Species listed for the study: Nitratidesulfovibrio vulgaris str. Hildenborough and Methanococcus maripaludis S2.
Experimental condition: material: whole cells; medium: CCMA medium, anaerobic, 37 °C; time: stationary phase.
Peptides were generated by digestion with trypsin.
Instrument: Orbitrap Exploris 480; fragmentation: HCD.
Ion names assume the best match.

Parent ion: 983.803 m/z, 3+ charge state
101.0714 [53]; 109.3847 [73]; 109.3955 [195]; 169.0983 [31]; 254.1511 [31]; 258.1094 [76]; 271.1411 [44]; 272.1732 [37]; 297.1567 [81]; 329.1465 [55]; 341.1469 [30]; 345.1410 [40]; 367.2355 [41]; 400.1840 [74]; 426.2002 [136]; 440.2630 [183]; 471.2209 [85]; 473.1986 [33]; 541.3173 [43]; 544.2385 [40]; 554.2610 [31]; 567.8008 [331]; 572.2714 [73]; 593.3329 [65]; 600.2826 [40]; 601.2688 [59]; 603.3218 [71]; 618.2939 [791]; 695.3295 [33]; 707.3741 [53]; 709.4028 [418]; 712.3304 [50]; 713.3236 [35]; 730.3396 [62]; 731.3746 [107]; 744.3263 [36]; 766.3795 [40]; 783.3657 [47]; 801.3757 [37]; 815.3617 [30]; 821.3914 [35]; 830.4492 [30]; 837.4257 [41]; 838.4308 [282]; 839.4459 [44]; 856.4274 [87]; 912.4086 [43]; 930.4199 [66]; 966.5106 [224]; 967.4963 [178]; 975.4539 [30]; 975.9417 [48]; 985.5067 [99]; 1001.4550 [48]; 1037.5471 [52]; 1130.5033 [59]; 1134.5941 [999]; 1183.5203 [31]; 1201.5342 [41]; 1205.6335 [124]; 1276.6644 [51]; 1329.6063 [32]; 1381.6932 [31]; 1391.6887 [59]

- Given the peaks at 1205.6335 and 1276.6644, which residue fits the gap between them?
  Observed difference: 71.0309. Matching residue: alanine (A). Residue mass: 71.0371.

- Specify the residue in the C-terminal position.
  Arginine, i.e. R.

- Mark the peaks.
  y2	272.1732
y4	440.2630
y5	541.3173
y7	709.4028
y9	966.5106
y10	1037.5471
y11	1134.5941
y11^2	567.8008
y12	1205.6335
y12^2	603.3218
y13	1276.6644
y14	1391.6887
b3	271.1411
b4	400.1840
b5	471.2209
b6	572.2714
b8	730.3396
b9	801.3757
b10	930.4199
b11	1001.4550
b12	1130.5033
b13	1201.5342
b14	1329.6063
b6-H2O	554.2610
b8-H2O	712.3304
b9-H2O	783.3657
b10-H2O	912.4086
b13-H2O	1183.5203
int. AP	169.0983
int. QE	258.1094
int. PAQ	297.1567
int. AQE	329.1465
int. GTAD	345.1410
int. PAQE	426.2002
Q immonium	101.0714

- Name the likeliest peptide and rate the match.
  AAQEATGTAEAEAQGTADAAPAQEPATPAPR - very high, 99%

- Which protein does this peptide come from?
  RNA-binding protein KhpB (khpB, Q72D52, Nitratidesulfovibrio vulgaris), residues 192 to 222.

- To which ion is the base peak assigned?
  Identity of m/z 1134.5941: y11 - the last 11 residues (PAQEPATPAPR), charge 1+.

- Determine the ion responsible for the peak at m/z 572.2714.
  At m/z 572.2714: b6, corresponding to the first 6 residues (AAQEAT), charge 1+.